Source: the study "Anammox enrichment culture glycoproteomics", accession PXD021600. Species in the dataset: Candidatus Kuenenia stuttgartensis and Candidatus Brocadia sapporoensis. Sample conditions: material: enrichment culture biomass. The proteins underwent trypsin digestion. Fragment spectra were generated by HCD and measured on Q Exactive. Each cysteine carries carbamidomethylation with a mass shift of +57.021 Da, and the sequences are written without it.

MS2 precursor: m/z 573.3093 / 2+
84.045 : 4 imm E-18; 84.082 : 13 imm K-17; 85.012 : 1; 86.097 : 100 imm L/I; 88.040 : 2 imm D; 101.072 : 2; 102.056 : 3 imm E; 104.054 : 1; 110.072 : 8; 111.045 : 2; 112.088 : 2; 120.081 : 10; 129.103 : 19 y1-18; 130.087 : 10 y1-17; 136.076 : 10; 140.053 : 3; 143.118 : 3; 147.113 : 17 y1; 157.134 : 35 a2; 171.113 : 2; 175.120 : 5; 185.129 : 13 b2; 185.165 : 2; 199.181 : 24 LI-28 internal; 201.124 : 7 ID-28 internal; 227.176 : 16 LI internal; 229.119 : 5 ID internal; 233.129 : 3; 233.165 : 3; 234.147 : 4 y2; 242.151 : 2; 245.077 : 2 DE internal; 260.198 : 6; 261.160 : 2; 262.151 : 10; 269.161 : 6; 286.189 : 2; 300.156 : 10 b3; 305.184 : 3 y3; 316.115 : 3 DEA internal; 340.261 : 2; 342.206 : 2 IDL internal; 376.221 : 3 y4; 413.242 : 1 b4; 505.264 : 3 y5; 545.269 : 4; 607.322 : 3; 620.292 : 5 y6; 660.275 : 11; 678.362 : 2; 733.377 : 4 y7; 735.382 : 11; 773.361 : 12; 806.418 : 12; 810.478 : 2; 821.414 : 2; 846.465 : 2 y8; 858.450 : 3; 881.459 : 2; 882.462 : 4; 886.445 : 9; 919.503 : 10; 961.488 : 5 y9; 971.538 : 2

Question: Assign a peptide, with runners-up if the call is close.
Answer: AIDLIDEAASK, 99%

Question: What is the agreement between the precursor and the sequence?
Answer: Expected m/z 573.3061; deviation +5.7 ppm.

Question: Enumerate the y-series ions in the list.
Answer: y1, y2, y3, y4, y5, y6, y7, y8 and y9.